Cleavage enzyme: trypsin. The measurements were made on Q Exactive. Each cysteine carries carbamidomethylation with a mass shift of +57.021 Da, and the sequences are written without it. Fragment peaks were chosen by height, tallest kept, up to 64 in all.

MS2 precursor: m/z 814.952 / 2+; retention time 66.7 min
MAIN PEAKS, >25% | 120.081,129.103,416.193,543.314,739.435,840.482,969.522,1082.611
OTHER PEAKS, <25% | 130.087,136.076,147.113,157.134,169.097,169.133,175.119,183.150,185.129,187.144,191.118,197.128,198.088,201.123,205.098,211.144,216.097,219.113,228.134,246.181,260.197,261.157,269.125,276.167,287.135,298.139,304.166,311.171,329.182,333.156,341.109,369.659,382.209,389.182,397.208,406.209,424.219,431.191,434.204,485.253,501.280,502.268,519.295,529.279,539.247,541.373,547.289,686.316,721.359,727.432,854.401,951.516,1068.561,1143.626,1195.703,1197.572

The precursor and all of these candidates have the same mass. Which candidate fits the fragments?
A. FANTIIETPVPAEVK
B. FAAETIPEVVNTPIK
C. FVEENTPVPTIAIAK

The answer is A. Ion matches (b and y): 12 for A, 3 for B and 1 for C.

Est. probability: 0.99
Peak identities:
- Imm-F, 120.081
- y1-H2O, 129.103
- y1-NH3, 130.087
- y1, 147.113
- int. PA, 169.097
- int. PV-CO, 169.133
- a2, 191.118
- int. PV, 197.128
- int. NT-H2O, 198.088
- int. NT, 216.097
- b2, 219.113
- y2, 246.181
- int. ANT-H2O, 269.125
- int. ANT, 287.135
- int. PAE, 298.139
- int. NTI-H2O, 311.171
- int. NTI, 329.182
- b3, 333.156
- int. VPAE, 397.208
- a4, 406.209
- b4-H2O, 416.193
- b4, 434.204
- a5, 519.295
- b5-H2O, 529.279
- y5, 543.314
- b5, 547.289
- y7, 739.435
- y8, 840.482
- y9-H2O, 951.516
- y9, 969.522
- y10, 1082.611
- y11, 1195.703